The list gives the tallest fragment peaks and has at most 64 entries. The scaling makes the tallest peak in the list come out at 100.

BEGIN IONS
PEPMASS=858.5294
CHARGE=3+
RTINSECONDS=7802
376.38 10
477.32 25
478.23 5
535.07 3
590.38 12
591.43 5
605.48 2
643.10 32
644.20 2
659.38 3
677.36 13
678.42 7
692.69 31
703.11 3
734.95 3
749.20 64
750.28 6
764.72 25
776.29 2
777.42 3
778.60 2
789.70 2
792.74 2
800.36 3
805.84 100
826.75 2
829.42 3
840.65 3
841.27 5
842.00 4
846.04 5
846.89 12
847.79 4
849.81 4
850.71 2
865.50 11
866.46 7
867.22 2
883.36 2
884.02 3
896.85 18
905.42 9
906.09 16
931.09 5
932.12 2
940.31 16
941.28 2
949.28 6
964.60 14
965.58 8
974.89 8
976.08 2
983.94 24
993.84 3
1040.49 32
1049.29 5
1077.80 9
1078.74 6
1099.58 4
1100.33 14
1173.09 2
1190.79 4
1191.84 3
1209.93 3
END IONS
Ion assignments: 376.38 = y1 | 477.32 = y2 | 590.38 = y3 | 677.36 = y4 | 764.72 = y5 | 865.50 = y6 | 964.60 = y7 | 1077.80 = y8 | 1190.79 = y9 | 703.11 = y11++ | 829.42 = b3 | 643.10 = b8++ | 692.69 = b9++ | 749.20 = b10++ | 805.84 = b11++ | 905.42 = b13++ | 949.28 = b14++ | 1049.29 = b16++ | 896.85 = b13-H2O++ | 940.31 = b14-H2O++ | 983.94 = b15-H2O++ or b15-NH3++ | 478.23 = y2 iso1 | 591.43 = y3 iso1 | 678.42 = y4 iso1 | 866.46 = y6 iso1 | 965.58 = y7 iso1 | 1078.74 = y8 iso1 | 1191.84 = y9 iso1
Peptide: [+229.1629]-ELK[+229.1629]PAATDVIIVTSSLTK[+229.1629]
Confidence in the match: near certain, 99%
Modifications: a TMT 6/10/11-plex tag on the N-terminus, a TMT 6/10/11-plex tag on K3 and a TMT 6/10/11-plex tag on K18; Formula: C108[13C]12H208N23[15N]3O34; Calculated monoisotopic mass: 2572.5660 Da; Bonds covered: 12 of 17; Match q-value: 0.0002; Protein match: Coatomer subunit gamma (PAPYR_2264, A0ABQ8UPY7); Organism: Paratrimastix pyriformis; Neutral mass: 2572.566 Da

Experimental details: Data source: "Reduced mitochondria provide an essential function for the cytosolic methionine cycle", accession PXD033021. The sample was taken from Paratrimastix pyriformis. Experimental condition: material: cells; tmt channels: differential centrifugation subcellular fractions (LOPIT). The digest was prepared with trypsin. Spectra were recorded on Orbitrap Fusion using CID fragmentation. Fragments were measured at unit resolution, so match them within 0.5 m/z.